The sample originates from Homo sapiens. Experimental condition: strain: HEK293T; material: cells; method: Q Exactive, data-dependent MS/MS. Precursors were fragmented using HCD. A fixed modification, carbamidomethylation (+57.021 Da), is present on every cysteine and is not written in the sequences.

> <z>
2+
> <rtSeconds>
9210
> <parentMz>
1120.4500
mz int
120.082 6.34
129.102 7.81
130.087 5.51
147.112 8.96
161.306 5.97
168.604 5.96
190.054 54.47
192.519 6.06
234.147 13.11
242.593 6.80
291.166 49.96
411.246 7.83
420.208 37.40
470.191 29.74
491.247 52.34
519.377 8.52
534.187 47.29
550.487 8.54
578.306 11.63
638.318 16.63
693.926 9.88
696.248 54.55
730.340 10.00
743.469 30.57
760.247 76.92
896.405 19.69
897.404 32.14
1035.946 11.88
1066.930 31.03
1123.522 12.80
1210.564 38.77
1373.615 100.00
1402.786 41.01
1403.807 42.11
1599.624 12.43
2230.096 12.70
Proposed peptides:
  TMEDM[Oxidation]NEYSNIEEFAEGSK (prob. 70%)
  TM[Oxidation]EDMNEYSNIEEFAEGSK (prob. 15%)
The doubt is over which residue is modified.
Protein's organism: Homo sapiens
Interpreted peaks, taking the likeliest candidate:
120.082  imm(F)
129.102  y1-H2O
130.087  y1-NH3
147.112  y1
234.147  y2
291.166  y3
420.208  y4
491.247  y5
638.318  y6
896.405  y8
1123.522  y10
1210.564  y11
1373.615  y12